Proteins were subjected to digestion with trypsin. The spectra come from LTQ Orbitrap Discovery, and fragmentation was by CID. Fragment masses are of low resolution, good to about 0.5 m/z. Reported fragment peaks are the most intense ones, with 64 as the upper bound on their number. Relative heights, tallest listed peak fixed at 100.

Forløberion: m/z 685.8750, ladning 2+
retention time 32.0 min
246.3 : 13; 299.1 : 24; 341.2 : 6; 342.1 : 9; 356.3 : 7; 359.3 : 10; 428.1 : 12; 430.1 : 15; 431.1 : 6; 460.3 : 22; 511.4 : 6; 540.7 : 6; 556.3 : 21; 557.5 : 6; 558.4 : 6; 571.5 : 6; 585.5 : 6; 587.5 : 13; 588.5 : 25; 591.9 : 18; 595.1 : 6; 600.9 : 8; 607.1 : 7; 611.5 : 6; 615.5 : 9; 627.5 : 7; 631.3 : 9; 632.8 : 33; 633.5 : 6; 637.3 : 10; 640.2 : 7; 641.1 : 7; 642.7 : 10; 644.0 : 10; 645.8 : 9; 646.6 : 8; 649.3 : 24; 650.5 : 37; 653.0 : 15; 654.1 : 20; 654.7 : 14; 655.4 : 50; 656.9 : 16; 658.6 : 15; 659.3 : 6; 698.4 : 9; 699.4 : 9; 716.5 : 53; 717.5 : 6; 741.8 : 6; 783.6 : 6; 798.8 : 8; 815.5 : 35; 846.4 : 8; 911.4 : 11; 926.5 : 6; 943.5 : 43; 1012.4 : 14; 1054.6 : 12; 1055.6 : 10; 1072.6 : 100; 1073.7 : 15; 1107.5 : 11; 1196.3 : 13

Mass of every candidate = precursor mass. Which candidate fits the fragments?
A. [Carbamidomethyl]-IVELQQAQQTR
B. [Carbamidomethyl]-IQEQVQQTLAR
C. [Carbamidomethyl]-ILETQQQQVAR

Answer B: [Carbamidomethyl]-IQEQVQQTLAR.

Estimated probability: 0.85
Marked peaks: 246.3 is y2 | 299.1 is b2 | 341.2 is y3-H2O | 359.3 is y3 | 428.1 is b3 | 460.3 is y4 | 556.3 is b4 | 557.5 is b4+i | 588.5 is y5 | 591.9 is y10-H2O(2+) | 600.9 is y10(2+) | 637.3 is b5-H2O | 655.4 is b5 | 698.4 is y6-H2O | 699.4 is y6-NH3 | 716.5 is y6 | 717.5 is y6+i | 783.6 is b6 | 815.5 is y7 | 911.4 is b7 | 926.5 is y8-NH3 | 943.5 is y8 | 1012.4 is b8 | 1054.6 is y9-H2O | 1072.6 is y9 | 1073.7 is y9+i